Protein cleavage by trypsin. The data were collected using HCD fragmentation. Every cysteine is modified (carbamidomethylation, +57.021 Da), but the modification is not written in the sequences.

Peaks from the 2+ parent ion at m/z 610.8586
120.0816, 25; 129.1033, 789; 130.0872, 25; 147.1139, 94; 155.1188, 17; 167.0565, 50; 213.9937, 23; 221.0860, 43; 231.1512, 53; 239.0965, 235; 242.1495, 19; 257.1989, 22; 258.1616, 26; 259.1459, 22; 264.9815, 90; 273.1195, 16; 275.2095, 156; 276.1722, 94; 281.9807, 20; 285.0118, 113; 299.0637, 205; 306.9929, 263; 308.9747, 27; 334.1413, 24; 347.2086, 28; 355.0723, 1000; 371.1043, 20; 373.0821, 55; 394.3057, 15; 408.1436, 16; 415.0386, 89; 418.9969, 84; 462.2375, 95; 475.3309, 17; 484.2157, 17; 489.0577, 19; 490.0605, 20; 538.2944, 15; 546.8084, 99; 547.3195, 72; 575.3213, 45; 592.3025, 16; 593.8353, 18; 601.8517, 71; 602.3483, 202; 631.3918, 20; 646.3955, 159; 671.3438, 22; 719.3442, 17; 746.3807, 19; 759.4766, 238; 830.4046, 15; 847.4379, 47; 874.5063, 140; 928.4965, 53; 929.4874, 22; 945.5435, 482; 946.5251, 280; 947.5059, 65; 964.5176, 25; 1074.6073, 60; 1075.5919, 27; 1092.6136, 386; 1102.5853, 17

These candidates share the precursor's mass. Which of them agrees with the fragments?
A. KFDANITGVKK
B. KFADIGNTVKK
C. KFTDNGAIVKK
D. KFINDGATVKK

Answer: B

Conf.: firm, 99%
Fragment annotation:
* 129.10 = y1-H2O+
* 945.54 = y9+
* 1092.61 = y10+
* 759.48 = y7+
* 602.35 = precursor-NH3++
* 646.40 = y6+
* 275.21 = y2+
* 874.51 = y8+
* 546.81 = y10++
* 462.24 = b4+
* 276.17 = b2+
* 147.11 = y1+
* 601.85 = precursor-H2O++
* 1074.61 = b10+
* 928.50 = b9-H2O+
* 847.44 = b8+
* 575.32 = b5+
* 347.21 = b3+
* 1075.59 = y10-NH3+
* 258.16 = b2-H2O+
* 130.09 = y1-NH3+
* 120.08 = F immonium
* 334.14 = internal FAD
* 259.15 = b2-NH3+
* 929.49 = b9-NH3+
* 257.20 = y2-H2O+
* 746.38 = b7+
* 475.33 = y4+
* 273.12 = internal GNT
* 830.40 = b8-NH3+
* 538.29 = y10-NH3++